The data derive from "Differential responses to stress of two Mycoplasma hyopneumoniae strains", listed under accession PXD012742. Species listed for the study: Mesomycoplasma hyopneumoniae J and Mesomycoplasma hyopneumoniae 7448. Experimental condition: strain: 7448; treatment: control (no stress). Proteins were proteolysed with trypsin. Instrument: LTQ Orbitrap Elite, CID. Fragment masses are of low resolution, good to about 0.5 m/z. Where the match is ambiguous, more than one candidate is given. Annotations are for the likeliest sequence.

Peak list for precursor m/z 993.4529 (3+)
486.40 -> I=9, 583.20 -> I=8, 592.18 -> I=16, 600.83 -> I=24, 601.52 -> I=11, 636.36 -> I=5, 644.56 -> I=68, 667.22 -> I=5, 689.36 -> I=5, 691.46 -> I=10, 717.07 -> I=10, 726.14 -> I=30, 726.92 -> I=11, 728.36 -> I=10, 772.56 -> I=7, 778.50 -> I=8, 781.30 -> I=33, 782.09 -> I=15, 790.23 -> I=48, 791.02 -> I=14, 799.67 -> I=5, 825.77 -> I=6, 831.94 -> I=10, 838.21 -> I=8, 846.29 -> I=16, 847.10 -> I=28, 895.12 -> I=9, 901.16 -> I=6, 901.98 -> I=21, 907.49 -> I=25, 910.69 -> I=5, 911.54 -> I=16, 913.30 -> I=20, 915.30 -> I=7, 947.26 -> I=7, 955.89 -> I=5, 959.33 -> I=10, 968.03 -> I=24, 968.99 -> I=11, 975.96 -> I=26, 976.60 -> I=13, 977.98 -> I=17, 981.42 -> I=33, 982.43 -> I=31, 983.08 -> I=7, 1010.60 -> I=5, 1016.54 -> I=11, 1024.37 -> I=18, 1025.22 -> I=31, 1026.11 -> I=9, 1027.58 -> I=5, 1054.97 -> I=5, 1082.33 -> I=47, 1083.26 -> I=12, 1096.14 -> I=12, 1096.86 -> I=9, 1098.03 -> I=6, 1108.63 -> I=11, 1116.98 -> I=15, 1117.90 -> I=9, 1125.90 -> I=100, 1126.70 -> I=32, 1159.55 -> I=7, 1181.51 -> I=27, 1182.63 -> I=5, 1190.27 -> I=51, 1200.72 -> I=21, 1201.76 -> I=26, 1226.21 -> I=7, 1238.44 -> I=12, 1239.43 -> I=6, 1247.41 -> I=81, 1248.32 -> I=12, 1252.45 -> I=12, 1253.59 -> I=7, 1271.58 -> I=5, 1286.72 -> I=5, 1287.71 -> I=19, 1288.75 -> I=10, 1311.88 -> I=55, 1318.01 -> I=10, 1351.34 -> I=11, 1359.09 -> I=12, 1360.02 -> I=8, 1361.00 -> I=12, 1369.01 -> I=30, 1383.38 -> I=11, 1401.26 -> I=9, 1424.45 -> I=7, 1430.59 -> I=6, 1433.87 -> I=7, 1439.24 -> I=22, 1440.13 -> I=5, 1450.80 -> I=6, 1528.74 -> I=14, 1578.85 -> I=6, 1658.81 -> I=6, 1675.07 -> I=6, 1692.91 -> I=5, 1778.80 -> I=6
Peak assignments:
691.46: y6
778.50: y7
915.30: y8
1016.54: y9
1200.72: y11
600.83: y11²⁺
1287.71: y12
644.56: y12²⁺
1450.80: y13
726.14: y13²⁺
790.23: y14²⁺
1692.91: y15
847.10: y15²⁺
968.03: y17²⁺
1025.22: y18²⁺
1082.33: y19²⁺
1125.90: y20²⁺
1190.27: y21²⁺
1247.41: y22²⁺
831.94: y22³⁺
1311.88: y23²⁺
1369.01: y24²⁺
955.89: y25³⁺
486.40: b4
728.36: b6
1286.72: b11
1528.74: b13
846.29: b14²⁺
1778.80: b15
1359.09: b24²⁺
583.20: b5-NH3
1288.75: y12 13C
Call: LENENQSDNNQIQ[+0.9840]YSPSTHSLTTNSR (tentative, 45%) / LENENQSDNN[+0.9840]QIQYSPSTHSLTTNSR (tentative, 40%) / LENENQSDNNQ[+0.9840]IQYSPSTHSLTTNSR (speculative, 10%)
Positional isomers that this scan does not fully resolve.
Protein: PB1 domain-containing protein (MHP7448_0662, Q4A765); Measured neutral mass: 2977.337 Da